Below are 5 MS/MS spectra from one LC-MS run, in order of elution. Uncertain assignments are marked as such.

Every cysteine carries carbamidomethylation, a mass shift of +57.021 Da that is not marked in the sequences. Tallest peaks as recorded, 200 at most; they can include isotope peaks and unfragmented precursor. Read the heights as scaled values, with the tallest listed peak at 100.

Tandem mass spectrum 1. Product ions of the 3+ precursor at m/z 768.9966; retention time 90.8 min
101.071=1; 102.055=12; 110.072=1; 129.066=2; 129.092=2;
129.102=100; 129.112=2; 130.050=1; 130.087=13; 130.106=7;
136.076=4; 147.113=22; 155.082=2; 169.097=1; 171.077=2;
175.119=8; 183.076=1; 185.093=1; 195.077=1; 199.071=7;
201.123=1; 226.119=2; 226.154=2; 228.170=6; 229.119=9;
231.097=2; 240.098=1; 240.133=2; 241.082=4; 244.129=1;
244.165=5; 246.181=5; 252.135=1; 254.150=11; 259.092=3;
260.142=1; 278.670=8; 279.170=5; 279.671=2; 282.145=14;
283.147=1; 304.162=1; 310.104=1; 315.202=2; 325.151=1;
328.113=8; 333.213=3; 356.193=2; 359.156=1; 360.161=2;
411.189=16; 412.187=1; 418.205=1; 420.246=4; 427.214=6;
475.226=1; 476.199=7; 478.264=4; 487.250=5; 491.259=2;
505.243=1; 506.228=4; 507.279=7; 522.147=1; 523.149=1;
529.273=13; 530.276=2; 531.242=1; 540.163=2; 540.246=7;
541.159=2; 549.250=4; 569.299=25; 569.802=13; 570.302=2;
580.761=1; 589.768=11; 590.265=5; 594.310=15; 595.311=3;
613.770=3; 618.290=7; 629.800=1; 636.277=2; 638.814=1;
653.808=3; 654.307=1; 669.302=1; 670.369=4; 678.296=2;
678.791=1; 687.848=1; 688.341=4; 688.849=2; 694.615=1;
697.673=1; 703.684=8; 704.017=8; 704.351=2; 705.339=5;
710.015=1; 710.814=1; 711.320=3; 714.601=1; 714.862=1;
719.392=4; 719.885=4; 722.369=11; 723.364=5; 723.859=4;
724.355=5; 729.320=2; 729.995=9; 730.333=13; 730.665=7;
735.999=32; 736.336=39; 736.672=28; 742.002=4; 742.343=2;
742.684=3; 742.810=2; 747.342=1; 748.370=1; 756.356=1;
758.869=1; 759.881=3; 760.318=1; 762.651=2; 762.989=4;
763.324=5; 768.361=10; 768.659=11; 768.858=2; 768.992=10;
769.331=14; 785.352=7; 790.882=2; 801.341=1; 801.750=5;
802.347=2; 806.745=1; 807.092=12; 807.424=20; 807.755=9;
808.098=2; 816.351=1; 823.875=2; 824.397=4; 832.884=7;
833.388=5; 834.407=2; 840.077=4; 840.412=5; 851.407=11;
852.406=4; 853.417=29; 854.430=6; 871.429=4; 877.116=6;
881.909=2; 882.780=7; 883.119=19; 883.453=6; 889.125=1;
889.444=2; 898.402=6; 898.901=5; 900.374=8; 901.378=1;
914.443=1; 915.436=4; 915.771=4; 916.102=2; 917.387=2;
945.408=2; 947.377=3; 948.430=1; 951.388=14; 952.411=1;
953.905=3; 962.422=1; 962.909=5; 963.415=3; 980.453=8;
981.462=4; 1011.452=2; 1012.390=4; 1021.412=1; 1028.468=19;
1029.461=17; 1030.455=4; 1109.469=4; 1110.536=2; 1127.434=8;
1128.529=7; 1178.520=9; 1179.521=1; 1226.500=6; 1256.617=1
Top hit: S[Phospho]RSGSSQELDVKPSAS[Phospho]PQER
Match probability: 0.25
Lower-ranked matches: SRSGS[Phospho]SQELDVKPSAS[Phospho]PQER, probability 0.15; SRS[Phospho]GSSQELDVKPSAS[Phospho]PQER, probability 0.15; SRSGSS[Phospho]QELDVKPSAS[Phospho]PQER, probability 0.10
Assignments (top candidate): 101.071 Q immonium, 102.055 E immonium, 129.112 R immonium, 175.119 y(1), 304.162 y(2), 427.214 y(8)-H3PO4++, 476.199 y(8)++, 491.259 y(9)-H3PO4++, 529.273 y(4), 530.276 y(4) 13C, 531.242 y(9)-H2O++, 540.246 y(9)++, 756.356 y(7)-H3PO4, 762.989 p-H2O+++, 763.324 p-H2O+++ 13C, 801.341 b(8)-H3PO4, 823.875 y(14)-NH3++, 853.417 y(8)-H3PO4, 951.388 y(8), 1127.434 b(10), 1128.529 b(11)-H3PO4, 1226.500 b(11), 1256.617 b(12)-H3PO4

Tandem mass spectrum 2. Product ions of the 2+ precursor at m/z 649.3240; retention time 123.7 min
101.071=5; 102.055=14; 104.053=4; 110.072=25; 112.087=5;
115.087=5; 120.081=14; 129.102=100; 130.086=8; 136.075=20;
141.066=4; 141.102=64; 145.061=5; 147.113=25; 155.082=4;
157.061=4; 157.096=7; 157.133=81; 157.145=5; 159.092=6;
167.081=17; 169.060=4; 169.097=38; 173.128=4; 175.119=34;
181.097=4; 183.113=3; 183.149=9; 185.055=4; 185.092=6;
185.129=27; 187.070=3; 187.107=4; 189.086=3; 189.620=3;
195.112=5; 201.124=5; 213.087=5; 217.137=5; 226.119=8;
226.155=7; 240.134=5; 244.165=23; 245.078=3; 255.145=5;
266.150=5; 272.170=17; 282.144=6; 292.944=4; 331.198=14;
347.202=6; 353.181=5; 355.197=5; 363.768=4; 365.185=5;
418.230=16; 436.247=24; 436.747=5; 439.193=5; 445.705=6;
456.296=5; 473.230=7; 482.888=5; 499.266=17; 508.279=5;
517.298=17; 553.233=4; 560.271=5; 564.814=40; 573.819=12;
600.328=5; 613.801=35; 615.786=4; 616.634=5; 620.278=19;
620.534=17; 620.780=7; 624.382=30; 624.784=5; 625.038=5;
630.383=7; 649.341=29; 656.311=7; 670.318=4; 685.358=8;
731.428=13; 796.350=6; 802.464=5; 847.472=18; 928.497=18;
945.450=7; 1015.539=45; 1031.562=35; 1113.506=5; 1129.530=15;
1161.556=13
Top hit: ALSGS[Phospho]ATLVSSPK
Match probability: 0.95
Lower-ranked matches: ALS[Phospho]GSATLVSSPK, probability 0.05
Order not shown by the fragments: S3-S5
Assignments (top candidate): 129.102 y(1)-H2O, 130.086 y(1)-NH3, 147.113 y(1), 157.133 a(2), 185.129 b(2), 226.155 y(2)-H2O, 244.165 y(2), 331.198 y(3), 418.230 y(4), 436.247 y(9)-H3PO4++, 436.747 y(9)-H3PO4++ 13C, 508.279 y(11)-H3PO4++, 517.298 y(5), 564.814 y(12)-H3PO4++, 600.328 p-H3PO4++, 613.801 y(12)++, 630.383 y(6), 731.428 y(7), 802.464 y(8), 928.497 y(10)-H3PO4, 1015.539 y(11)-H3PO4, 1113.506 y(11)

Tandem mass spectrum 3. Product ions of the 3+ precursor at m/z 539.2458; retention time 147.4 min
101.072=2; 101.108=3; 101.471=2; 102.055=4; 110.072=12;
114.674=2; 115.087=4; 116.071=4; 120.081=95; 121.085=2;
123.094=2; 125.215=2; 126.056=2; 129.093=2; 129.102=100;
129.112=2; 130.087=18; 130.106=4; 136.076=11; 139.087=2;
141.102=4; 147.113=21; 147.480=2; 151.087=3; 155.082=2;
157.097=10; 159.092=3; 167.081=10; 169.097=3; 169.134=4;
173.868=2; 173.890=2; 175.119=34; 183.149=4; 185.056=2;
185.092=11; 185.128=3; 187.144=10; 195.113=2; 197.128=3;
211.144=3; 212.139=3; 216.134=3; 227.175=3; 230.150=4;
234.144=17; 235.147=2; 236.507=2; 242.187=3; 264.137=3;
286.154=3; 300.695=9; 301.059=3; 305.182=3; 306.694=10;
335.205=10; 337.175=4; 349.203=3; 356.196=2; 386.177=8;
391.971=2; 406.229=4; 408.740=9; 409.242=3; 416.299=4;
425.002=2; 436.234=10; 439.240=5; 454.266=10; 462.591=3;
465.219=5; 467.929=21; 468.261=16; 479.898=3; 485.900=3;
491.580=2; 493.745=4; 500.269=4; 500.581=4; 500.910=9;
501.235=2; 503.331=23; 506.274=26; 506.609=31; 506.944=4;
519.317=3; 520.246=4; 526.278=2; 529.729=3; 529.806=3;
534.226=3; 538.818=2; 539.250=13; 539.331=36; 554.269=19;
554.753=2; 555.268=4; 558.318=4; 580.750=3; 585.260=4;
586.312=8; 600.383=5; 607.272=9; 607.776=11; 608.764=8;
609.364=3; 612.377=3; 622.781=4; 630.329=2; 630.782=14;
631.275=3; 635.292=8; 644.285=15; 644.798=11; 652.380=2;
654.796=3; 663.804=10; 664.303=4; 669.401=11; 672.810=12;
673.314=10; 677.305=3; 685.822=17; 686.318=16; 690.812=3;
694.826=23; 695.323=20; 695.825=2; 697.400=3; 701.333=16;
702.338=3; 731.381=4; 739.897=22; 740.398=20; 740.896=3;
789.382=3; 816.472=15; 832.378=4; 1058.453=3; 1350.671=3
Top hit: SPSPEFS[Phospho]GM[Oxidation]PRISK
Match probability: 0.65
Lower-ranked matches: SPS[Phospho]PEFSGM[Oxidation]PRISK, probability 0.15; S[Phospho]PSPEFSGM[Oxidation]PRISK, probability 0.10
Assignments (top candidate): 101.108 K immonium, 102.055 E immonium, 120.081 F immonium, 121.085 F immonium 13C, 129.102 y(1)-H2O, 129.112 R immonium, 130.087 y(1)-NH3, 130.106 y(1)-H2O 13C, 147.113 y(1), 157.097 a(2), 167.081 b(2)-H2O, 185.092 b(2), 216.134 y(2)-H2O, 234.144 y(2), 235.147 y(2) 13C, 300.695 y(5)++, 503.331 y(4), 600.383 y(5), 663.804 y(11)-H2O++, 664.303 y(11)-H2O++ 13C, 672.810 y(11)++, 673.314 y(11)++ 13C

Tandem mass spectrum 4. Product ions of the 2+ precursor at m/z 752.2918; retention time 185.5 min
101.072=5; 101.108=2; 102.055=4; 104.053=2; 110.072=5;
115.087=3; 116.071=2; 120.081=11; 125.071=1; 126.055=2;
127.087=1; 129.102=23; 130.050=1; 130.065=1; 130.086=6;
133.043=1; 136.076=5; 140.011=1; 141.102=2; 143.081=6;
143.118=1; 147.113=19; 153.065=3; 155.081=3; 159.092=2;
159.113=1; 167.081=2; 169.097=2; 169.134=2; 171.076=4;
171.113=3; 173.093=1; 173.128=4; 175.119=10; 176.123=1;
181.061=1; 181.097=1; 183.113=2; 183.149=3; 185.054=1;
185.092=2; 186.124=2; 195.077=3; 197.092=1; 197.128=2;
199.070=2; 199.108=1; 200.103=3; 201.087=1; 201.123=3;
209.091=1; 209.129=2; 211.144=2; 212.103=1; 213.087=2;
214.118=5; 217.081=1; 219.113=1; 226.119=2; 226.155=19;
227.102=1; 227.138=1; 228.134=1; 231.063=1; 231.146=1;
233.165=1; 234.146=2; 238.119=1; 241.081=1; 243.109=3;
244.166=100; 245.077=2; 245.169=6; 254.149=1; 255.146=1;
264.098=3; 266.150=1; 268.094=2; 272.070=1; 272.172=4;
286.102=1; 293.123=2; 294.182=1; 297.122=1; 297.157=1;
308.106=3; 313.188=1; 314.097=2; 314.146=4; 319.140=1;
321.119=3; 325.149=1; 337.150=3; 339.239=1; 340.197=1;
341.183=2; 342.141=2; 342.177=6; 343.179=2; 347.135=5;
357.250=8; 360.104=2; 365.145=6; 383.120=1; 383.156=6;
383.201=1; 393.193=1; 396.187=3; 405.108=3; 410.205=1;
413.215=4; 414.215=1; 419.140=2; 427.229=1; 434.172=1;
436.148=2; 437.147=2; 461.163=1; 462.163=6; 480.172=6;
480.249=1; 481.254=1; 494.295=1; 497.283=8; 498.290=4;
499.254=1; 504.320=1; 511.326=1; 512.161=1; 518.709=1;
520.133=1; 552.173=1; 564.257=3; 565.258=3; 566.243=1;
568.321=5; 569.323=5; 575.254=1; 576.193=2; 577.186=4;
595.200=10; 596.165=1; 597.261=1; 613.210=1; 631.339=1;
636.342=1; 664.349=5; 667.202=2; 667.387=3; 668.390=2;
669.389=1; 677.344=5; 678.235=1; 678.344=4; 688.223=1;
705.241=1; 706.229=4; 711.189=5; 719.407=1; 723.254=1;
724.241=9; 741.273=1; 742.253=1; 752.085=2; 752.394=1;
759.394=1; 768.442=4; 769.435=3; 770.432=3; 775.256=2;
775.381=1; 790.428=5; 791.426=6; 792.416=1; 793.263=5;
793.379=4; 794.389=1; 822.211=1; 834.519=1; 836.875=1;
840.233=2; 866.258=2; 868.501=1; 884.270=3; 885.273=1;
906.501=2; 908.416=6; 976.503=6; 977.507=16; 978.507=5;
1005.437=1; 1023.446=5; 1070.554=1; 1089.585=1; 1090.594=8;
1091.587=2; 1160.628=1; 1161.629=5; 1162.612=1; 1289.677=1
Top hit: [Gln->pyro-Glu]-QTS[Phospho]TDDECFIPK
Match probability: 0.60
Lower-ranked matches: [Gln->pyro-Glu]-QTST[Phospho]DDECFIPK, probability 0.35
Assignments (top candidate): 101.072 Q immonium, 101.108 K immonium, 102.055 E immonium, 120.081 F immonium, 129.102 y(1)-H2O, 130.086 y(1)-NH3, 133.043 C(cam) immonium, 147.113 y(1), 185.092 a(2), 195.077 b(2)-H2O, 213.087 b(2), 226.155 y(2)-H2O, 227.138 y(2)-NH3, 244.166 y(2), 245.169 y(2) 13C, 339.239 y(3)-H2O, 357.250 y(3), 360.104 internal-DDE, 383.156 b(4)-H3PO4, 405.108 internal-DEC, 419.140 internal-ECF-H2O, 437.147 internal-ECF, 504.320 y(4), 520.133 internal-DDEC, 552.173 internal-DECF, 596.165 b(5), 597.261 y(10)-H3PO4++, 613.210 b(6)-H3PO4, 664.349 y(5), 711.189 b(6), 742.253 b(7)-H3PO4, 775.381 y(6)-H2O, 822.211 b(7)-H2O, 840.233 b(7), 908.416 y(7), 1005.437 y(8)-H2O, 1023.446 y(8)

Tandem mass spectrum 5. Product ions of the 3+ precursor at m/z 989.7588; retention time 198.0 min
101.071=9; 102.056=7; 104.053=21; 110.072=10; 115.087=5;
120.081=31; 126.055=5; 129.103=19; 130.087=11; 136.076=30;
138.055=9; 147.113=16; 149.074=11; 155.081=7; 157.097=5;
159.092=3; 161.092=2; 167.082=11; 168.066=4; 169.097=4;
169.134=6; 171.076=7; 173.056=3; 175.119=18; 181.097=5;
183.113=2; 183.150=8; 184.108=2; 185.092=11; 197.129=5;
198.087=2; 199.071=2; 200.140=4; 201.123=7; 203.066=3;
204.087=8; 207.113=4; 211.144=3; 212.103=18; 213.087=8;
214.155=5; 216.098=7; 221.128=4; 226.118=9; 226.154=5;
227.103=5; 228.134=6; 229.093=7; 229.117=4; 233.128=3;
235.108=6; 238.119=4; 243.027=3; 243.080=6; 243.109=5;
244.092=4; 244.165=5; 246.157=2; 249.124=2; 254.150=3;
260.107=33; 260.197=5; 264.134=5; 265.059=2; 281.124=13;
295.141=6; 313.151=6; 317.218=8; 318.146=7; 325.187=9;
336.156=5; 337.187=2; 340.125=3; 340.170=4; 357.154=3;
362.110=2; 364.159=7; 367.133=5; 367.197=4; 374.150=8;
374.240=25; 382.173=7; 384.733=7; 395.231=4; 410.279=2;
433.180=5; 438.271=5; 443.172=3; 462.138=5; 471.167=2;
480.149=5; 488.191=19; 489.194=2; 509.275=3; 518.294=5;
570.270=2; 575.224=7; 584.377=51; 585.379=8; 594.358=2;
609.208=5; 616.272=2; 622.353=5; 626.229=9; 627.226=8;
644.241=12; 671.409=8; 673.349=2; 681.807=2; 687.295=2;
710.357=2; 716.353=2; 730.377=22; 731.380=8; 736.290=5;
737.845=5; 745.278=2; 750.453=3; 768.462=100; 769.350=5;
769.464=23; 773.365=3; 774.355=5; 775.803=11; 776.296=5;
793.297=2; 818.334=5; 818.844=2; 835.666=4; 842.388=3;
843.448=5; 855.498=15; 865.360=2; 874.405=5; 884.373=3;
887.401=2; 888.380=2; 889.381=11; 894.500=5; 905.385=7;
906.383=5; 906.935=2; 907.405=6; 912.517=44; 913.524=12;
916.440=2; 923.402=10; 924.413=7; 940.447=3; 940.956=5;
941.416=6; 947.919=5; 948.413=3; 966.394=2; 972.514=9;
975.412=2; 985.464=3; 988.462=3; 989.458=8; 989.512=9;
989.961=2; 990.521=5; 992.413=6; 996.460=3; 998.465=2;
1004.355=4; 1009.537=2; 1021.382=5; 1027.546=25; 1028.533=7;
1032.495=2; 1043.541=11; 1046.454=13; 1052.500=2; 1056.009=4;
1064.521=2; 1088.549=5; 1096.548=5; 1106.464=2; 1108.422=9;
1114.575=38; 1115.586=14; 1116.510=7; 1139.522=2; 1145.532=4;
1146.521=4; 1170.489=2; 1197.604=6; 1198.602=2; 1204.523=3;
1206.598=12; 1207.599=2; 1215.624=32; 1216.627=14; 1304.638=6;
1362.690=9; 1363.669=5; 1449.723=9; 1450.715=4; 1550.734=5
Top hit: MQNNSS[Phospho]PSIS[Phospho]PNTSFTSDGSPSPLGGIK
Match probability: 0.80
Lower-ranked matches: MQNNSSPS[Phospho]IS[Phospho]PNTSFTSDGSPSPLGGIK, probability 0.10
Assignments (top candidate): 101.071 Q immonium, 104.053 M immonium, 120.081 F immonium, 129.103 y(1)-H2O, 130.087 y(1)-NH3, 147.113 y(1), 157.097 internal-PS-CO, 167.082 internal-PS-H2O, 173.056 internal-DG, 183.113 internal-SI-H2O, 183.150 internal-PL-CO, 184.108 internal-PN-CO, 185.092 internal-PS, 198.087 internal-NT-H2O, 201.123 internal-SI, 203.066 internal-SD, 207.113 internal-SF-CO, 211.144 internal-PL, 212.103 internal-PN, 216.098 internal-NT, 221.128 internal-FT-CO, 228.134 internal-LGG, 229.093 internal-NN, 235.108 internal-SF, 243.080 b(2)-NH3, 243.109 internal-QN, 244.165 y(5)++, 249.124 internal-FT, 260.107 b(2), 260.197 y(2), 265.059 internal-S[Phospho]P, 295.141 internal-PNT-H2O, 313.151 internal-PNT, 317.218 y(3), 318.146 internal-TSF-H2O, 325.187 internal-PLGG, 336.156 internal-TSF, 357.154 internal-QNN, 374.150 b(3), 374.240 y(4), 384.733 y(8)++, 395.231 internal-PSPL, 438.271 internal-PLGGI, 471.167 b(4)-NH3, 480.149 internal-S[Phospho]PNT, 488.191 b(4), 489.194 b(4) 13C, 509.275 internal-PSPLGG, 575.224 b(5), 584.377 y(6), 585.379 y(6) 13C, 644.241 b(6)-H3PO4, 671.409 y(7), 716.353 y(15)-H2O++, 750.453 y(8)-H2O, 768.462 y(8), 769.464 y(8) 13C, 855.498 y(9), 894.500 y(10)-H2O, 912.517 y(10), 913.524 y(10) 13C, 941.416 b(9)-H3PO4, 1009.537 y(11)-H2O, 1021.382 b(9)-H2O, 1027.546 y(11), 1108.422 b(10)-H3PO4, 1114.575 y(12), 1115.586 y(12) 13C, 1197.604 y(13)-H2O, 1198.602 y(13)-H2O 13C, 1215.624 y(13), 1216.627 y(13) 13C, 1362.690 y(14), 1449.723 y(15), 1450.715 y(15) 13C

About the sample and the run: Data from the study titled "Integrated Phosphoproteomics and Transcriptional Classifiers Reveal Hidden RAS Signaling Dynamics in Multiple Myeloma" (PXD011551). This sample is of Homo sapiens origin. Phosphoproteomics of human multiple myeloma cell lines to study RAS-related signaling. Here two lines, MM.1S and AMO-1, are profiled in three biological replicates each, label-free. Conditions of this sample: health: multiple myeloma; strain: MM.1S; extract: phosphopeptide enrichment (Fe3+-IMAC). Proteins were subjected to digestion with trypsin. Setup: Q Exactive Plus, HCD.